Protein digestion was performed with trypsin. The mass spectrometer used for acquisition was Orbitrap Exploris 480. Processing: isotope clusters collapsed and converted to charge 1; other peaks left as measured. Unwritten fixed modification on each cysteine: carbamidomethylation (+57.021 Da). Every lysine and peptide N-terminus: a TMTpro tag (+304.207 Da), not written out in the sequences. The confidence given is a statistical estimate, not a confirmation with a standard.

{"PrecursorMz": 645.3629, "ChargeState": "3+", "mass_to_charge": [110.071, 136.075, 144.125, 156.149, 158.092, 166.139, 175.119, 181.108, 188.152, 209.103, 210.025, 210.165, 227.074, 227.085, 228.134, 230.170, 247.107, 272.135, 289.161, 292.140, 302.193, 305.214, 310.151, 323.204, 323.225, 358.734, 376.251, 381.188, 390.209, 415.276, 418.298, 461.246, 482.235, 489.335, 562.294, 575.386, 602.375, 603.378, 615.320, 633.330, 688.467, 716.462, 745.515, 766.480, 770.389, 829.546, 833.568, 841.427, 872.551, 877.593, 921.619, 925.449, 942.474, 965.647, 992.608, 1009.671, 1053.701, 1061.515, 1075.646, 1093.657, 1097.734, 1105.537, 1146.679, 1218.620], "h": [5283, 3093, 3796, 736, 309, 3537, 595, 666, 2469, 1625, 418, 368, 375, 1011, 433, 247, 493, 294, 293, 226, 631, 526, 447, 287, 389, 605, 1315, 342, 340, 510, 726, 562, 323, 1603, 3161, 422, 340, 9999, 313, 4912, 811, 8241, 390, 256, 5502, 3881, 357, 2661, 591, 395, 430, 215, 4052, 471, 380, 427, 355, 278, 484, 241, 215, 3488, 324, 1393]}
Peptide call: ALNILYTAHATATGGR
Match confidence: 99%
Molecular formula: C79[13C]7H141N23[15N]2O25; Calculated monoisotopic mass: 1933.0706 Da; Bonds covered: 14 of 15; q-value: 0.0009; Observed mass: 1933.067 Da
What each peak is:
110.071: imm. H
136.075: imm. Y
158.092: y1-NH3
175.119: y1
181.108: internal AH-CO
209.103: internal AH
228.134: internal LN
272.135: y3-NH3
289.161: y3
292.140: internal TAH-H2O
305.214: cleaved tag
310.151: internal TAH
376.251: b1
381.188: internal TAHA
390.209: y4
461.246: y5
489.335: b2
562.294: y6
575.386: a3
603.378: b3
615.320: y7-H2O
633.330: y7
688.467: a4
716.462: b4
770.389: y8
829.546: b5
841.427: y9
925.449: y10-NH3
942.474: y10
992.608: b6
1075.646: b7-H2O
1093.657: b7
1105.537: y11
1146.679: b8-H2O
1218.620: y12